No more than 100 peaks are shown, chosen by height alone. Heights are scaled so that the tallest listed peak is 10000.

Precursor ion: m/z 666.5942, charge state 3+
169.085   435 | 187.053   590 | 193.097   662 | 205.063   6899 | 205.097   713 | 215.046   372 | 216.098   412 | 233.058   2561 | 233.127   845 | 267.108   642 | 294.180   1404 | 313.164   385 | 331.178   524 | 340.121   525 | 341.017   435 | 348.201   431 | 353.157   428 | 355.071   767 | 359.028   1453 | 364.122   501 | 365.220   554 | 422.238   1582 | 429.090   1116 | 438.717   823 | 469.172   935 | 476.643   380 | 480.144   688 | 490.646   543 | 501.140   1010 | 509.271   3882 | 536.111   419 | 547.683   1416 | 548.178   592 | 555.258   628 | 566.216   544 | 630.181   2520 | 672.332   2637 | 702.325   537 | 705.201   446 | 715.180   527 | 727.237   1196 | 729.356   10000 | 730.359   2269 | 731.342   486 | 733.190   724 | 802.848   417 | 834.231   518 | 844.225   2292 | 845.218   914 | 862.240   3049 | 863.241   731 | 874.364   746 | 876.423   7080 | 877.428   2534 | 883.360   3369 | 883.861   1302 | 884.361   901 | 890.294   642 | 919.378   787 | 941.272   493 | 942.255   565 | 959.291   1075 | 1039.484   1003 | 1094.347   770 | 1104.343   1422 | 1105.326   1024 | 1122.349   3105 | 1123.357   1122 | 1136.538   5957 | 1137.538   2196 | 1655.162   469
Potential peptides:
1) C[Carboxymethyl]AC[Carboxymethyl]SN[Deamidated]HEPYFGYSGAFK: 0.95
Modified residues: carboxymethylation on C1, carboxymethylation on C3 and deamidation on N5; Precursor mass error: +0.0 ppm; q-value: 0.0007; Source protein: Serotransferrin (TF, Q29443); Position in protein: 200-216; Species: Bos taurus; Residues the ladder does not order: C1-A2, S4-H6, F16-K17
Interpreted peaks:
* 205.063 = a2
* 205.097 = int. FG
* 215.046 = b2-18
* 216.098 = int. SGA
* 233.058 = b2
* 267.108 = int. HE
* 294.180 = y2
* 365.220 = y3
* 422.238 = y4
* 438.717 = y8^2
* 480.144 = b8^2
* 501.140 = int. C[Carboxymethyl]SN[Deamidated]H
* 509.271 = y5
* 672.332 = y6
* 715.180 = b6-18
* 729.356 = y7
* 730.359 = y7+i
* 733.190 = b6
* 802.848 = y14^2
* 844.225 = b7-18
* 862.240 = b7
* 863.241 = b7+i
* 876.423 = y8
* 877.428 = y8+i
* 883.360 = y15^2
* 883.861 = y15^2+i
* 884.361 = y15^2+2i
* 941.272 = b8-18
* 942.255 = b8-17
* 959.291 = b8
* 1039.484 = y9
* 1094.347 = a9
* 1104.343 = b9-18
* 1105.326 = b9-17
* 1122.349 = b9
* 1123.357 = b9+i
* 1136.538 = y10
* 1137.538 = y10+i

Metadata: The sample was obtained from Homo sapiens. Conditioned medium concentrated on 3 kDa filters, protein quantified by Bradford, trypsin digestion; label-free LC-MS/MS on Ultimate 3000 HPLC with Orbitrap Fusion; Mascot search against human SwissProt. Experimental condition: strain: adipose-derived mesenchymal stromal cells; material: conditioned medium; treatment: none (resting); extract: proteins retained on 3 kDa filter. Digestion: trypsin. The mass spectrometer was Orbitrap Fusion.